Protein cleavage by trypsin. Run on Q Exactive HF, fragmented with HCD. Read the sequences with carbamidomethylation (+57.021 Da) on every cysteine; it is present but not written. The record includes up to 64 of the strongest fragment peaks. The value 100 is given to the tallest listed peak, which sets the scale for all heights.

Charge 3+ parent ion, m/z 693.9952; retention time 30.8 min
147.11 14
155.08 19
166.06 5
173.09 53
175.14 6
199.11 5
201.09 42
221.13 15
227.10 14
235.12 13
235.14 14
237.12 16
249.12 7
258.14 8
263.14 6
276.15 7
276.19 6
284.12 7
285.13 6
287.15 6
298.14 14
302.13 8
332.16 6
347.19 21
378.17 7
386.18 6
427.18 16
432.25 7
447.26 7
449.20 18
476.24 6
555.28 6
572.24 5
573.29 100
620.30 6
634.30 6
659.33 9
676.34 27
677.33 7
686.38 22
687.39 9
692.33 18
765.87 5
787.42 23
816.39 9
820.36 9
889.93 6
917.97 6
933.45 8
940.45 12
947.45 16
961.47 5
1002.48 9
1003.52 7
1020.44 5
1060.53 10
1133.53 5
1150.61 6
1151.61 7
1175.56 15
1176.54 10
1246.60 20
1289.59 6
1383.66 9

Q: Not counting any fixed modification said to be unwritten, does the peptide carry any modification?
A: No.

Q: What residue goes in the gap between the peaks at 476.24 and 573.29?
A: The gap comes to 97.05. The residue that fits is proline (P), residue mass 97.05.

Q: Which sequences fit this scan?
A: AETFTFHADLCTLPEAEK (99%)

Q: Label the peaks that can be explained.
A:
mz,ion
147.11,y1
173.09,a2
199.11,PE-CO internal
201.09,b2
221.13,TF-CO internal
227.10,PE internal
249.12,TF internal
258.14,y2-H2O
276.15,y2
284.12,b3-H2O
285.13,FH internal
287.15,y5++
298.14,PEA internal
302.13,b3
347.19,y3
378.17,ETF internal
386.18,TFH internal
427.18,PEAE internal
449.20,b4
476.24,y4
555.28,y5-H2O
573.29,y5
686.38,y6
692.33,y12++
765.87,y13++
787.42,y7
816.39,y14++
889.93,y15++
940.45,y16++
947.45,y8
1020.44,b9
1060.53,y9
1133.53,b10
1175.56,y10
1246.60,y11
1383.66,y12

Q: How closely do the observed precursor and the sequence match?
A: The error is +0.9 ppm relative to the theoretical m/z of 693.9946.

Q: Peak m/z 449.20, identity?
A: The ion b4 gives the peak at m/z 449.20; it corresponds to the first 4 residues (AETF), charge 1+.

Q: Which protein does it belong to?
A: Albumin (ALB, A0A452QRW5, Ursus americanus), residues 525 to 542; the same sequence is also encoded elsewhere (other genes: 1).

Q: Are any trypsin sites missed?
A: Missed sites: 0.